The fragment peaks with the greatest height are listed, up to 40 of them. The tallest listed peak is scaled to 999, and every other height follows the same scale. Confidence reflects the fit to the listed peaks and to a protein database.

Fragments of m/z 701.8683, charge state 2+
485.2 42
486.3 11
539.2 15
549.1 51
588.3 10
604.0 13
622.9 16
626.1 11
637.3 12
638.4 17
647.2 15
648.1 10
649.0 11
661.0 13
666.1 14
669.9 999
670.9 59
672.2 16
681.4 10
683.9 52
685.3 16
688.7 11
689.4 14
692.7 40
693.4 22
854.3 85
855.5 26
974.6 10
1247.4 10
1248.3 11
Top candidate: [TMT6plex]-GM[Oxidation]DSEVYK[TMT6plex], very likely
Calculated monoisotopic mass: 1401.7216 Da
Mass error: +0.3 ppm
Neutral mass: 1401.722 Da
Identified fragments: y6²⁺ = 485.2; b3 = 549.1; p-H2O²⁺ = 692.7; y5 = 854.3; y5 isotope = 855.5

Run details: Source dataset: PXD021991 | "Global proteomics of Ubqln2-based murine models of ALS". Species listed for the study: Homo sapiens and Mus musculus. The sample: material: hippocampus; tmt channels: Ubqln2 knockout and wild type littermates mixed; method: TMT10-plex SPS-MS3, Orbitrap Fusion; fraction: 9. The peptides result from digestion with trypsin. Fragmentation was done with CID. Expect fragment mass errors of up to 0.5 m/z.